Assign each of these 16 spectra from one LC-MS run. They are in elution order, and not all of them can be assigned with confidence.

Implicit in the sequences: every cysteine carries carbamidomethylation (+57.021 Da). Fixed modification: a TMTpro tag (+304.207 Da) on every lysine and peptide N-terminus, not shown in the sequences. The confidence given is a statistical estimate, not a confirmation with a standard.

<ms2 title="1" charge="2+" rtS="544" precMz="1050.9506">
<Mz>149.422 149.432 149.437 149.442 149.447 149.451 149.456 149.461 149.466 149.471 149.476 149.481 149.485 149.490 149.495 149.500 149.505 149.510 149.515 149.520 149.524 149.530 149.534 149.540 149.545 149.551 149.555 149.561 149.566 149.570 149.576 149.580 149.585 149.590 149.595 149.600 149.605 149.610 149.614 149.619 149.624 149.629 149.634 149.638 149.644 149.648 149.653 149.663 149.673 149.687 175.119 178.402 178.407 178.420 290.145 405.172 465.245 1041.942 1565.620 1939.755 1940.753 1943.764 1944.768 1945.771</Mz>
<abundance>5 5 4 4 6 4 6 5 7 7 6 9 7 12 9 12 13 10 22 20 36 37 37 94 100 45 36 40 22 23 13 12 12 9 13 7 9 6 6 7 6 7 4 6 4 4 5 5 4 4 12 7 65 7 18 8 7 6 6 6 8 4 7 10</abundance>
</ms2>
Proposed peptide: CASSSSYTTSSASDDDR (confidence 90%)
Formula: C75[13C]7H130N22[15N]2O38S; Explained intensity: 6%; Backbone bonds with an ion: 5 of 16; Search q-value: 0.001; Residues the ladder does not order: S3-D14
Labelled peaks:
mz,ion
290.145,y2
175.119,y1
405.172,y3
465.245,b1
1041.942,precursor-H2O^2+
1565.620,y15

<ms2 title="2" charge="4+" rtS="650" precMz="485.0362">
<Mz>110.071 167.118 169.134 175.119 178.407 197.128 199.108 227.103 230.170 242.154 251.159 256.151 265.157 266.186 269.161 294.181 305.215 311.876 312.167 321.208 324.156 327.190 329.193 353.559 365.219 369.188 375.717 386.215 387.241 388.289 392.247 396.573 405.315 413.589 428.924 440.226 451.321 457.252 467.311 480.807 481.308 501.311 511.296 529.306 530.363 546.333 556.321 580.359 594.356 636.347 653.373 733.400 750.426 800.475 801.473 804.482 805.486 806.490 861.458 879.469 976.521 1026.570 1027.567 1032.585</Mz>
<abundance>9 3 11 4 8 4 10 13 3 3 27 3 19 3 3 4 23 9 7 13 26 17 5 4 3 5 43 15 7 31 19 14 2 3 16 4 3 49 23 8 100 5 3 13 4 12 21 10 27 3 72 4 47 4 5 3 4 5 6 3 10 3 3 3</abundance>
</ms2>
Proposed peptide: SHKPEPPVAGPGR (confidence 99%)
Formula: C74[13C]14H143N21[15N]4O23; Explained intensity: 78%; Backbone bonds with an ion: 11 of 12; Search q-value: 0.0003; Residues the ladder does not order: P11-G12
Labelled peaks:
mz,ion
481.308,b3^2+
653.373,y7
457.252,y5
750.426,y8
375.717,y8^2+
594.356,b5^2+
324.156,int. PEP
305.215,cleaved tag
556.321,y6
392.247,b1
265.157,b2^2+
327.190,y7^2+
428.924,b6^3+
386.215,y4
396.573,b5^3+
321.208,b3^3+
529.306,b2
227.103,int. PE
169.134,int. PV-CO
976.521,y10
199.108,int. PE-CO
110.071,imm. H
312.167,y3-NH3
861.458,y9-H2O
369.188,y4-NH3
329.193,y3
501.311,a2
294.181,int. PPV
175.119,y1
530.363,int. KP
733.400,y8-NH3
197.128,int. PV
440.226,y5-NH3
353.559,b4^3+
879.469,y9
365.219,int. PPVA
511.296,b2-H2O
636.347,y7-NH3
256.151,b2-H2O^2+

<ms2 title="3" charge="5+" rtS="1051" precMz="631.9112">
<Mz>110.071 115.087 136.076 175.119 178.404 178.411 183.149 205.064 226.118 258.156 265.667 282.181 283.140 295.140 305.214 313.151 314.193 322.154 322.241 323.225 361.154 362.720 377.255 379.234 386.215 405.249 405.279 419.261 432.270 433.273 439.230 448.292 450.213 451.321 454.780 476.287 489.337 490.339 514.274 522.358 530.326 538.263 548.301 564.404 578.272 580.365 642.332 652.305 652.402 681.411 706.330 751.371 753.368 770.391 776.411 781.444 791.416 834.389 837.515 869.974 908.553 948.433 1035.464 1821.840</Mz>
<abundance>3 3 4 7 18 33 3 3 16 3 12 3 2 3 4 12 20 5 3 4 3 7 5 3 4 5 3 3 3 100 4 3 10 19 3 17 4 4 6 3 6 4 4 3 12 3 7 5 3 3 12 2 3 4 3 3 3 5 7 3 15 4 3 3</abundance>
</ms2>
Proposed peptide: QPPPLAPQSPQGGVM[Oxidation]GGSNSNQQQQM[Oxidation]R (confidence 90%)
Formula: C123[13C]7H212N40[15N]2O45S2; Explained intensity: 56%; Backbone bonds with an ion: 12 of 26; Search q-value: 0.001; Residues the ladder does not order: P3-L5, P7-N19
Labelled peaks:
mz,ion
433.273,b1
476.287,int. PPPLA
908.553,b6
578.272,y4
313.151,int. PQS
706.330,y5
450.213,y3
642.332,y5-CH4SO
837.515,b5
175.119,y1
514.274,y4-CH4SO
530.326,b2
405.249,int. PPPL
834.389,y6
322.154,y2
948.433,y7
386.215,y3-CH4SO
305.214,cleaved tag
538.263,int. PQSPQ
439.230,int. PQGGV
770.391,y6-CH4SO
405.279,a1
1035.464,y8
379.234,int. PPLA
295.140,int. PQS-H2O
361.154,int. GGVM[Oxidation]
282.181,int. PLA
258.156,y2-CH4SO
283.140,int. PQG

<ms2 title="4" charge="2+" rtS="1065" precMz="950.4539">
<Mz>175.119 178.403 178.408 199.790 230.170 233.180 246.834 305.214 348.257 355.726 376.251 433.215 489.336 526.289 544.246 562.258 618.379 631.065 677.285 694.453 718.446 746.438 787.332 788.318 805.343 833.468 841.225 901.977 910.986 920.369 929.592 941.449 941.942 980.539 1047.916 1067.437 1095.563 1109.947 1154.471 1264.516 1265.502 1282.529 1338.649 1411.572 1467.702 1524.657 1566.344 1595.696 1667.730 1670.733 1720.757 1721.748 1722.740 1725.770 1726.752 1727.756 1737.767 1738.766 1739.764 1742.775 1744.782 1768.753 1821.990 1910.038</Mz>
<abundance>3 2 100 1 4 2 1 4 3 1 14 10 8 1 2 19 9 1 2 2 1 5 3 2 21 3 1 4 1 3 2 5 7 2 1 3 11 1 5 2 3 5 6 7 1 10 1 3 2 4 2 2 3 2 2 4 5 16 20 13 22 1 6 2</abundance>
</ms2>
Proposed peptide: AIEQSFDQDESGNR (confidence 99%)
Formula: C72[13C]7H123N21[15N]2O31; Explained intensity: 43%; Backbone bonds with an ion: 11 of 13; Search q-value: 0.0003; Residues the ladder does not order: S11-N13
Labelled peaks:
mz,ion
805.343,y7
562.258,y5
376.251,b1
1095.563,b7
1524.657,y13
433.215,y4
618.379,b3
489.336,b2
941.942,precursor-NH3^2+
1411.572,y12
1338.649,b9
941.449,precursor-H2O^2+
746.438,b4
1282.529,y11
1154.471,y10
305.214,cleaved tag
175.119,y1
920.369,y8
1265.502,y11-NH3
1067.437,y9
787.332,y7-H2O
833.468,b5
348.257,a1
788.318,y7-NH3
544.246,y5-H2O
980.539,b6
1264.516,y11-H2O
677.285,y6
1467.702,b10
718.446,a4

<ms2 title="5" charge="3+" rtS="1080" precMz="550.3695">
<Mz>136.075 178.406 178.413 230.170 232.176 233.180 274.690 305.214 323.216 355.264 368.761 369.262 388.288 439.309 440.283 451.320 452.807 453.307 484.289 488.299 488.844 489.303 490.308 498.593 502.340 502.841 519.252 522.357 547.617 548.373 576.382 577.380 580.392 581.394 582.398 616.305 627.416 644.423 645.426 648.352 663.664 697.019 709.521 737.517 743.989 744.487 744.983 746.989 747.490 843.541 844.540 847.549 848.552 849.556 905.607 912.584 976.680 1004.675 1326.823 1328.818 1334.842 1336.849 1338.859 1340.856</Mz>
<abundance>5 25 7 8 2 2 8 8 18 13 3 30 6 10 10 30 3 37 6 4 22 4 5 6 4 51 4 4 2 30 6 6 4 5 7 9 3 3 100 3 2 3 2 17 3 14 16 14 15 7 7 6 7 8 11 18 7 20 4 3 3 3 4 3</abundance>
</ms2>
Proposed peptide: KPAVPPK (confidence 98%)
Formula: C59[13C]21H136N12[15N]6O17; Explained intensity: 57%; Backbone bonds with an ion: 5 of 6; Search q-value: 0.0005; Residues the ladder does not order: P2-A3
Labelled peaks:
mz,ion
645.426,y3
502.841,b4^2+
453.307,b3^2+
548.373,y2
451.320,y1
369.262,b1^2+
1004.675,b4
323.216,y3^2+
912.584,y6
737.517,b1
744.487,y4
905.607,b3
274.690,y2^2+
305.214,cleaved tag
976.680,a4
627.416,y3-H2O
709.521,a1

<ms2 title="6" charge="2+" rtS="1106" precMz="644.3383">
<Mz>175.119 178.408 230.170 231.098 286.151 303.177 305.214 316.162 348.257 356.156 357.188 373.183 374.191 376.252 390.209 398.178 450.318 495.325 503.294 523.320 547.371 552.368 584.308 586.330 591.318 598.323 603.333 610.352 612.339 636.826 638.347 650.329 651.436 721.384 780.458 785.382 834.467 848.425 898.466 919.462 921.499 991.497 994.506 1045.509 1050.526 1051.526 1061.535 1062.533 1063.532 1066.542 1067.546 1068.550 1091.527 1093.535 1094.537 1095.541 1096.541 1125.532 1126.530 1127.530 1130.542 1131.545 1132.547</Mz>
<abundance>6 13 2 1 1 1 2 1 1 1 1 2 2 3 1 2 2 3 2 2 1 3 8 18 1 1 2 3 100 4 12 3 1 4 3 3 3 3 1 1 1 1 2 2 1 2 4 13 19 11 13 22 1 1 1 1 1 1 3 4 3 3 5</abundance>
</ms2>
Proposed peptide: AFDM[Oxidation]ISQR (confidence 90%)
Formula: C49[13C]7H91N13[15N]2O17S; Explained intensity: 52%; Backbone bonds with an ion: 7 of 7; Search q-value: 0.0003; Residues the ladder does not order: none
Labelled peaks:
mz,ion
612.339,precursor-CH4SO^2+
586.330,y5-CH4SO
638.347,b3
175.119,y1
721.384,b4-CH4SO
650.329,y5
376.252,b1
834.467,b5-CH4SO
495.325,a2
610.352,a3
785.382,b4
848.425,y7-CH4SO
373.183,y3-NH3
305.214,cleaved tag
503.294,y4
523.320,b2
286.151,y2-NH3
1096.541,b7-H2O isotope
921.499,b6-CH4SO
1095.541,b7-H2O
390.209,y3
898.466,b5
303.177,y2
348.257,a1

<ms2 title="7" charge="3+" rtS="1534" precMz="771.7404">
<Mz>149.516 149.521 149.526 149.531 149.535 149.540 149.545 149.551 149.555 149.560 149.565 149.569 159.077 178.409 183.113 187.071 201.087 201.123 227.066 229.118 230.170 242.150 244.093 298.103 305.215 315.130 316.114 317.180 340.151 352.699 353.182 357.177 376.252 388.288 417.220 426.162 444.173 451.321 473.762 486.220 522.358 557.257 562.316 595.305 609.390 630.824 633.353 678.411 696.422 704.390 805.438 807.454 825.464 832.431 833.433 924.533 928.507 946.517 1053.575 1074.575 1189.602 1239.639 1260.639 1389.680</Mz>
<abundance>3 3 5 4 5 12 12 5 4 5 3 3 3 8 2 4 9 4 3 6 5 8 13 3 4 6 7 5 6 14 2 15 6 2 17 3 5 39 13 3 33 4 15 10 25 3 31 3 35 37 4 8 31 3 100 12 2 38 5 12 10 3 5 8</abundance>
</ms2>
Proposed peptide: AGEAAELQDAEVESSAK (confidence 99%)
Formula: C85[13C]14H163N21[15N]4O37; Explained intensity: 77%; Backbone bonds with an ion: 15 of 16; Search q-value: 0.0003; Residues the ladder does not order: G2-E3
Labelled peaks:
mz,ion
833.433,b6
451.321,y1
946.517,b7
704.390,b5
696.422,y4
522.358,y2
633.353,b4
825.464,y5
609.390,y3
357.177,int. LQD
562.316,b3
244.093,int. QD
924.533,y6
1074.575,b8
1189.602,b9
201.087,int. EA
242.150,int. LQ
807.454,y5-H2O
1389.680,b11
316.114,int. DAE
315.130,int. QDA
376.252,b1
229.118,int. EV
1053.575,y7
1260.639,b10
444.173,int. QDAE
201.123,int. EV-CO
805.438,a6
305.215,cleaved tag
187.071,int. GE
159.077,int. SA
678.411,y4-H2O
486.220,int. ELQD
298.103,int. DAE-H2O
1239.639,y9
928.507,b7-H2O

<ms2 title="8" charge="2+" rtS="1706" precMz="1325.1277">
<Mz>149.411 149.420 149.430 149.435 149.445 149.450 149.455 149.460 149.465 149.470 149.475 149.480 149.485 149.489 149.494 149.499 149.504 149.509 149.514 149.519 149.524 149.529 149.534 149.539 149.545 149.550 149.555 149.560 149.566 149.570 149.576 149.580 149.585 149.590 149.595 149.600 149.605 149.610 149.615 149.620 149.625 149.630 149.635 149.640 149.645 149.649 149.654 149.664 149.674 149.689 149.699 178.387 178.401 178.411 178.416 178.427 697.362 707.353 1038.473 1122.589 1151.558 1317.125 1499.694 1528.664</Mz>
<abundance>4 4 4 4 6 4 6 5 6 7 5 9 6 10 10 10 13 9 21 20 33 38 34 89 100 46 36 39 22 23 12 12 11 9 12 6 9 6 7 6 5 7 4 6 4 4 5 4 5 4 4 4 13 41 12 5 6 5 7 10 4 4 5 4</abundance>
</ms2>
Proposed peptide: SEGEAMEICSEPVAASPAPAGER (confidence 60%); else something unlisted (confidence 40%)
Labelled peaks:
mz,ion
1122.589,y12
1038.473,b7
697.362,y7
707.353,b4
1151.558,b8

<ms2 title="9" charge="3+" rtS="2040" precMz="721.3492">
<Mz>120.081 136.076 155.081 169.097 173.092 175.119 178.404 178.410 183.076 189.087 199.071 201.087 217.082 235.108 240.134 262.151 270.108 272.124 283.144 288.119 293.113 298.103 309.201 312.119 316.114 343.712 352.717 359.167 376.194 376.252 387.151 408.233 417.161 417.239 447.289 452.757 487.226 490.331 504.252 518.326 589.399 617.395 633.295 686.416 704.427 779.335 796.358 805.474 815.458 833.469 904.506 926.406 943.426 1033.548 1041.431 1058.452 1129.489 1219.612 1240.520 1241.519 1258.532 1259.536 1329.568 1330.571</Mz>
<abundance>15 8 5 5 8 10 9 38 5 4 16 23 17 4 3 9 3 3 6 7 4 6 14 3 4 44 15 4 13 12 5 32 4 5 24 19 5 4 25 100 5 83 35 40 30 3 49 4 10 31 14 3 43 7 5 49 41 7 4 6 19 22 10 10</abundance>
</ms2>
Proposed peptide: AAAVSEAEADFYEQNSR (confidence 99%)
Formula: C86[13C]7H141N23[15N]2O34; Explained intensity: 81%; Backbone bonds with an ion: 16 of 16; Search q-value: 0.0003; Residues the ladder does not order: none
Labelled peaks:
mz,ion
518.326,b3
617.395,b4
796.358,y6
1058.452,y8
943.426,y7
1129.489,y9
686.416,b5-H2O
633.295,y5
833.469,b6
704.427,b5
504.252,y4
447.289,b2
201.087,int. EA
1259.536,y10 isotope
1258.532,y10
217.082,int. SE
199.071,int. SE-H2O
120.081,imm. F
904.506,b7
376.194,y3
376.252,b1
175.119,y1
815.458,b6-H2O
1330.571,y11 isotope
1329.568,y11
262.151,y2
136.076,imm. Y
173.092,int. EA-CO
288.119,int. SEA
1219.612,b10
1033.548,b8
1241.519,y10-H2O isotope
298.103,int. EAD-H2O
183.076,int. EA-H2O
487.226,y4-NH3
589.399,a4
1041.431,y8-NH3
387.151,int. AEAD
359.167,y3-NH3
805.474,a6
1240.520,y10-H2O
316.114,int. EAD
490.331,a3
417.161,int. SEAE
293.113,int. YE
189.087,int. SE-CO
926.406,y7-NH3
270.108,int. SEA-H2O
779.335,y6-NH3
272.124,int. AEA

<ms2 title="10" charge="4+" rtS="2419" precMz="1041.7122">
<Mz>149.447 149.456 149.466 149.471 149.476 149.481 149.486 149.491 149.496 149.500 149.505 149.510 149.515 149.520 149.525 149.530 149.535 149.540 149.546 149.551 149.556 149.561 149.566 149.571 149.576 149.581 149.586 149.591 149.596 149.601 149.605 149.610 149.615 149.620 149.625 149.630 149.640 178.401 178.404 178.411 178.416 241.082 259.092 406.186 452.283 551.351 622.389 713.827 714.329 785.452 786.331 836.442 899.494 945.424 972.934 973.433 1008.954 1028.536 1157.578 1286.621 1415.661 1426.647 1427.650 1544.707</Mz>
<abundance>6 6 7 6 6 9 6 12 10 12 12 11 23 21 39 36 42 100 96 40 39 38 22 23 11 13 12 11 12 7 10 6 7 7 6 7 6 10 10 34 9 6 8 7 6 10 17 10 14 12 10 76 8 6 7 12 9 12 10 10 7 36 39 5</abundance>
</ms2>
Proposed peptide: FVAYNEEEEEEDCSLAGPNSYPGSTGAAVGAHDACR (confidence 90%)
Formula: C168[13C]7H260N46[15N]2O66S2; Explained intensity: 20%; Backbone bonds with an ion: 14 of 35; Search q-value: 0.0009; Residues the ladder does not order: E11-A16, G17-Y21, P22-V29, G30-D33, A34-R36
Labelled peaks:
mz,ion
1427.650,y15 isotope
1426.647,y15
622.389,b3
714.329,y15^2+ isotope
973.433,y20^2+ isotope
785.452,b4
1028.536,b6
713.827,y15^2+
1157.578,b7
551.351,b2
1286.621,b8
786.331,y7
899.494,b5
1415.661,b9
972.934,y20^2+
406.186,y3
452.283,b1
1544.707,b10

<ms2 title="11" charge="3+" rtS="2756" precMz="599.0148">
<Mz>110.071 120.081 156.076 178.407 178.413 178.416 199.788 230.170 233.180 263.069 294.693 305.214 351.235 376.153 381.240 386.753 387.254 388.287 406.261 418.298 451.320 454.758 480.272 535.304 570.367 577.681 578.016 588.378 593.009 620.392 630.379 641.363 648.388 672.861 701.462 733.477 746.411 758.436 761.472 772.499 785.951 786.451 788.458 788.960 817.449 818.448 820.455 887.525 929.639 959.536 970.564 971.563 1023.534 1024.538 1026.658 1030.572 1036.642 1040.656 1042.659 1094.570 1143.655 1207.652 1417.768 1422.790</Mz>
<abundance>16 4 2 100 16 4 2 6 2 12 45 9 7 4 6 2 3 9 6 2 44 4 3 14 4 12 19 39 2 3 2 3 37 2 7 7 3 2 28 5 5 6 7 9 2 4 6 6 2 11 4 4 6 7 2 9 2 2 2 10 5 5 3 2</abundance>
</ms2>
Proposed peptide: TELIM[Oxidation]DAIHK (confidence 99%)
Formula: C67[13C]14H137N15[15N]4O23S; Explained intensity: 64%; Backbone bonds with an ion: 9 of 9; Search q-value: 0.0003; Residues the ladder does not order: none
Labelled peaks:
mz,ion
294.693,y2^2+
451.320,y1
588.378,y2
648.388,b3
761.472,b4
578.016,precursor-CH4SO^3+ isotope
110.071,imm. H
535.304,b2
577.681,precursor-CH4SO^3+
263.069,int. M[Oxidation]D
959.536,b6-CH4SO
1094.570,b7
1030.572,b7-CH4SO
305.214,cleaved tag
351.235,y3^2+
701.462,y3
733.477,a4
1024.538,b6 isotope
887.525,y5
1023.534,b6
406.261,b1
772.499,y4
1143.655,b8-CH4SO
1207.652,b8
971.563,y6-CH4SO isotope
570.367,y2-H2O
970.564,y6-CH4SO
376.153,int. IM[Oxidation]D
620.392,a3
386.753,y4^2+
630.379,b3-H2O
593.009,precursor-H2O^3+
672.861,b9^2+

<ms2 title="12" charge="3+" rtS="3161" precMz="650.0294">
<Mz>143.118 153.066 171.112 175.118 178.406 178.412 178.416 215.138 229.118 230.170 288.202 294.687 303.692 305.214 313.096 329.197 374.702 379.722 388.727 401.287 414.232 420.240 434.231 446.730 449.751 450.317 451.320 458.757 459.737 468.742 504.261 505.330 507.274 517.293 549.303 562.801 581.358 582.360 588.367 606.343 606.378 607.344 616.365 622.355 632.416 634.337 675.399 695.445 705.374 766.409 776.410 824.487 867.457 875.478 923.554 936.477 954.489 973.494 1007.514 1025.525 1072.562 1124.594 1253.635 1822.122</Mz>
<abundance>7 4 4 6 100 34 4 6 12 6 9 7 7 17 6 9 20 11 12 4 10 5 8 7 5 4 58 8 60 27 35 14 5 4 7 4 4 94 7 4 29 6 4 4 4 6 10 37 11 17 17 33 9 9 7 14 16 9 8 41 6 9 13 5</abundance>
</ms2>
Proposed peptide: SLTCTSAVEIMK (confidence 99%)
Formula: C71[13C]14H148N16[15N]4O26S2; Explained intensity: 46%; Backbone bonds with an ion: 10 of 11; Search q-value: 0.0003; Residues the ladder does not order: S1-L2
Labelled peaks:
mz,ion
582.360,y2
451.320,y1
1025.525,b7
695.445,y3
824.487,y4
606.378,b3
305.214,cleaved tag
766.409,b4
954.489,b6
505.330,b2
936.477,b6-H2O
1253.635,b9
229.118,int. VE
867.457,b5
1124.594,b8
1007.514,b7-H2O
143.118,int. AV-CO
923.554,y5
588.367,b3-H2O
215.138,int. LT
171.112,int. AV

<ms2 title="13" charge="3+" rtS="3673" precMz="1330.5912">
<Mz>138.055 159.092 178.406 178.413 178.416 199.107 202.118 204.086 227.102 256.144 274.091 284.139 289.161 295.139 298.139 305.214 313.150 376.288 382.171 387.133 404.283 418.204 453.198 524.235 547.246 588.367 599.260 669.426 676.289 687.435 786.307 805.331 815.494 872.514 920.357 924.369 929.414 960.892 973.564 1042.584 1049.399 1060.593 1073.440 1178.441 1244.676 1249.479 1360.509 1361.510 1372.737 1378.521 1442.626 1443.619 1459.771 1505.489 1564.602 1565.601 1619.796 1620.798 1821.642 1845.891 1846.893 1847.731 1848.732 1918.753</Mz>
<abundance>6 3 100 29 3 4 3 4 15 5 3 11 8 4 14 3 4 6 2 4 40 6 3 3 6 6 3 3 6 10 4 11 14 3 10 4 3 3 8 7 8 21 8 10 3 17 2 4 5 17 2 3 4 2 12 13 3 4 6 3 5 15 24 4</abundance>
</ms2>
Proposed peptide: VPSVQGTSPSQSCPEPEAPWWEAEEDEEEENR (confidence 99%)
Formula: C163[13C]7H250N42[15N]2O65S; Explained intensity: 68%; Backbone bonds with an ion: 25 of 31; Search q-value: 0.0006; Residues the ladder does not order: P2-S3, P9-S10, P14-E15, P16-E17, P19-W20, N31-R32
Labelled peaks:
mz,ion
404.283,b1
1848.732,y14 isotope
1060.593,b8
1249.479,y10
1378.521,y11
1847.731,y14
227.102,int. PE
298.139,int. PEA
815.494,b5
1565.601,y12 isotope
1564.602,y12
284.139,int. PW
805.331,y6
687.435,b4
1178.441,y9
920.357,y7
289.161,y2
973.564,b7
1049.399,y8
1042.584,b8-H2O
676.289,y5
588.367,b3
418.204,y3
376.288,a1
547.246,y4
1846.893,b15 isotope
256.144,int. PW-CO
1372.737,b11
199.107,int. PE-CO
295.139,int. PSQ-H2O
924.369,y14^2+
387.133,int. CPE
1459.771,b12
1620.798,b13 isotope
1918.753,y15
313.150,int. PSQ
872.514,b6
305.214,cleaved tag
1845.891,b15
1619.796,b13
1244.676,b10
599.260,int. PWWE
524.235,int. PEPEA
669.426,b4-H2O
453.198,int. PEPE
159.092,imm. W
1360.509,y11-H2O

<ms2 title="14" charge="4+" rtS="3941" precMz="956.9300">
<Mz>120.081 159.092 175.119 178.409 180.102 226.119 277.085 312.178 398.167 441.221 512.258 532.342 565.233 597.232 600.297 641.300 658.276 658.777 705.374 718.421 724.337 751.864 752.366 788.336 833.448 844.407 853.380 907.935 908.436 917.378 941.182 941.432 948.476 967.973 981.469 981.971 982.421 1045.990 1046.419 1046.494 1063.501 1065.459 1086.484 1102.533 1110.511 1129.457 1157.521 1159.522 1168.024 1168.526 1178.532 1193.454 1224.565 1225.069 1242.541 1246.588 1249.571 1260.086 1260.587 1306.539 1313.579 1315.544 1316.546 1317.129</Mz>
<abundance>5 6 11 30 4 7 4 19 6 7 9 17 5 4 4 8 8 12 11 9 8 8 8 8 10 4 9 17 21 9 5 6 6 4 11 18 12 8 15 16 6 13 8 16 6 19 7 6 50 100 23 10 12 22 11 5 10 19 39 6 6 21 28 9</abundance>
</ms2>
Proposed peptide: GGLWDDDDAPRPSQFEEDLALM[Oxidation]EEM[Oxidation]EAEHR (confidence 99%)
Formula: C155[13C]7H243N41[15N]2O60S2; Explained intensity: 75%; Backbone bonds with an ion: 24 of 29; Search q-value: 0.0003; Residues the ladder does not order: G1-L3, P10-R11, P12-Q14
Labelled peaks:
mz,ion
1168.526,b18^2+ isotope
1168.024,b18^2+
1260.587,b20^2+ isotope
1178.532,b8
1225.069,b19^2+ isotope
908.436,b14^2+ isotope
1129.457,y9-CH4SO
312.178,y2
1260.086,b20^2+
981.971,b15^2+ isotope
532.342,b3
907.935,b14^2+
1046.494,b16^2+ isotope
1046.419,y8
982.421,y8-CH4SO
1224.565,b19^2+
981.469,b15^2+
175.119,y1
1242.541,y10-CH4SO
1193.454,y9
1249.571,b9
833.448,b5
718.421,b4
512.258,y4
853.380,y7-CH4SO
917.378,y7
641.300,y5
724.337,y6-CH4SO
752.366,b11^2+ isotope
1045.990,b16^2+
751.864,b11^2+
788.336,y6
441.221,y3
1159.522,b18-NH3^2+
1313.579,y11-CH4SO
948.476,b6
1063.501,b7
1306.539,y10
1110.511,b17^2+
159.092,imm. W
120.081,imm. F
565.233,y9-CH4SO^2+
597.232,y9^2+

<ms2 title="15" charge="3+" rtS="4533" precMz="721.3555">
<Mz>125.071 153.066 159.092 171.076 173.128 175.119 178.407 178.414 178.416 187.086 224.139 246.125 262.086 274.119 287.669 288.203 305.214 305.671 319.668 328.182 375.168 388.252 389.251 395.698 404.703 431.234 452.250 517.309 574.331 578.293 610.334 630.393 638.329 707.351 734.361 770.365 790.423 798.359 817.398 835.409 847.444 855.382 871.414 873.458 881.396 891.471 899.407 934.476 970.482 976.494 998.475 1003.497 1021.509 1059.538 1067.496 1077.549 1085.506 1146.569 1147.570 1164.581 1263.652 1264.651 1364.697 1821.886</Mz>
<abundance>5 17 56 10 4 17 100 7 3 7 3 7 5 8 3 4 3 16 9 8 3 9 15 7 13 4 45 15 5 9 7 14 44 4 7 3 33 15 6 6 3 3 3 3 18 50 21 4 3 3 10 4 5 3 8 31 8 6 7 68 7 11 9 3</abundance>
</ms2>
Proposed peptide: M[Oxidation]WCTVSWTCLQTIR (confidence 99%)
Formula: C88[13C]7H149N23[15N]2O26S3; Explained intensity: 68%; Backbone bonds with an ion: 13 of 13; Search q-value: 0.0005; Residues the ladder does not order: none
Labelled peaks:
mz,ion
1164.581,y9
159.092,imm. W
891.471,y7
452.250,b1
638.329,b2
790.423,y6
1077.549,y8
899.407,b4
881.396,b4-H2O
175.119,y1
389.251,y3
517.309,y4
798.359,b3
630.393,y5
998.475,b5
1364.697,y11
1085.506,b6
1067.496,b6-H2O
274.119,int. SW
1147.570,y9-H2O isotope
610.334,a2
246.125,int. SW-CO
734.361,b3-CH4SO
1263.652,y10
1146.569,y9-H2O
835.409,b4-CH4SO
262.086,int. CT
1021.509,b6-CH4SO
574.331,b2-CH4SO
934.476,b5-CH4SO
288.203,y2
1059.538,y8-H2O
305.214,cleaved tag
770.365,a3
873.458,y7-H2O
970.482,a5
871.414,a4
375.168,int. SWT

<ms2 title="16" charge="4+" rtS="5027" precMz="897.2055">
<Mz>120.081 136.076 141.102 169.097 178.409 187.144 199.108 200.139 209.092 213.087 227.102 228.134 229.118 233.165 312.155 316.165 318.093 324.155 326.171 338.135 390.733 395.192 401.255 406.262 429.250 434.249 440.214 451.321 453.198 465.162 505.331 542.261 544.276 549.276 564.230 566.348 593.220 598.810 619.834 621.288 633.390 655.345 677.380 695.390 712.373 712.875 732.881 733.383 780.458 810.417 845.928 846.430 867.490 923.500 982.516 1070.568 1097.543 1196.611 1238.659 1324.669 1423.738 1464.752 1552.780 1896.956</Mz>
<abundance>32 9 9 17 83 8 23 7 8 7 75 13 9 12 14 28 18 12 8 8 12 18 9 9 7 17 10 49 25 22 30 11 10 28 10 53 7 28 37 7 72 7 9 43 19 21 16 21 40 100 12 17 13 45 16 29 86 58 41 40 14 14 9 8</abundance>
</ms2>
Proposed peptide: TVQFSDDVQVETIEPEPEPAFIDEDK (confidence 99%)
Formula: C147[13C]14H247N31[15N]4O56; Explained intensity: 79%; Backbone bonds with an ion: 20 of 25; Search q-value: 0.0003; Residues the ladder does not order: T12-E14, P15-E16, P17-E18, P19-A20
Labelled peaks:
mz,ion
810.417,y4
1097.543,b7
227.102,int. EP
633.390,b3
1196.611,b8
566.348,y2
451.321,y1
923.500,y5
695.390,y3
1238.659,y8
780.458,b4
1324.669,b9
619.834,y8^2+
120.081,imm. F
505.331,b2
1070.568,y6
316.165,int. PAF
453.198,int. EPEP
199.108,int. EP-CO
465.162,int. FSDD
733.383,y10^2+ isotope
395.192,int. PEPA
318.093,int. SDD
169.097,int. PA
846.430,y12^2+ isotope
732.881,y10^2+
982.516,b6
1423.738,b10
1464.752,y10
228.134,int. VQ
867.490,b5
845.928,y12^2+
324.155,int. PEP
542.261,int. PEPAF
544.276,int. PAFID
229.118,int. VE
677.380,y3-H2O
141.102,int. PA-CO
406.262,b1
1552.780,b11
209.092,int. EP-H2O
621.288,int. PEPEPA
200.139,int. VQ-CO
429.250,int. PAFI
655.345,int. PEPAFI

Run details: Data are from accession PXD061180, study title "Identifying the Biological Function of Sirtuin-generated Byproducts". The sample was prepared from Homo sapiens. Recorded for this sample: strain: HCT116; material: cell lysate; extract: soluble fraction after 48-58 °C heat gradient; multiplexed treatments: water control, O-acetyl-ADP-ribose, ADP-ribose, nicotinamide, NAD, AMP (1 mM each). The proteins were cleaved with trypsin. Data were collected with HCD fragmentation on Orbitrap Fusion Lumos.